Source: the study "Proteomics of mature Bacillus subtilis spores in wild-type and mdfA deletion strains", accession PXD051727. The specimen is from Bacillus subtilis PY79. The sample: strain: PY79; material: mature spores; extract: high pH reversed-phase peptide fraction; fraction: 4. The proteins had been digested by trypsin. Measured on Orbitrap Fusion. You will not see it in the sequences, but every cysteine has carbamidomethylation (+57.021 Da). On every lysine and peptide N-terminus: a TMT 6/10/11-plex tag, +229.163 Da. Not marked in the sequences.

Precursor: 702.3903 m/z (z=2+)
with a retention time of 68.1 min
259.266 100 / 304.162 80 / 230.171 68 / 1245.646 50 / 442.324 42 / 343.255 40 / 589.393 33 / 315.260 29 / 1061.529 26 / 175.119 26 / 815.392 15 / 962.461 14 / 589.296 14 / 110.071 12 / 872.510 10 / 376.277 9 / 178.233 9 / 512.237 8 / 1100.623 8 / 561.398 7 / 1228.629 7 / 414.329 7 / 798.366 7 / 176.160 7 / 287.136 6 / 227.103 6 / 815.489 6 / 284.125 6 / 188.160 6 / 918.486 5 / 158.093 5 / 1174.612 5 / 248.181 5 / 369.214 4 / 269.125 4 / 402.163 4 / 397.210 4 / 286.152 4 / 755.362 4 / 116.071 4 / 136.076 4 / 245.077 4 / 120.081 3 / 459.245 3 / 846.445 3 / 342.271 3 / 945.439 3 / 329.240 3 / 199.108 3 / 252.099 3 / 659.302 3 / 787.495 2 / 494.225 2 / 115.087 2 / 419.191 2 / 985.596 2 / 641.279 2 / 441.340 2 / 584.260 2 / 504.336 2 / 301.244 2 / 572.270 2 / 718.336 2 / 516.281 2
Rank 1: IVFPEGLDER (99%)
Monoisotopic mass: 1402.7659 Da | Precursor error: +0.1 ppm | Matched intensity: 65% | Neutral mass: 1402.766 Da
Fragment ions:
y2 304.162
whole tag 230.171
b2 442.324
b1 343.255
b3 589.393
a1 315.260
y9 1061.529
y1 175.119
y7 815.392
y8 962.461
y5 589.296
b6 872.510
internal PEGLD 512.237
b8 1100.623
a3 561.398
a2 414.329
y7-17 798.366
y2-17 287.136
internal PE 227.103
b5 815.489
internal PEG 284.125
y1-17 158.093
y3-17 402.163
internal PEGL 397.210
y2-18 286.152
internal DE 245.077
F immonium 120.081
y8-17 945.439
internal PE-28 199.108
a5 787.495
y3 419.191
b7 985.596
internal PEGLDE 641.279
y5-17 572.270
y6 718.336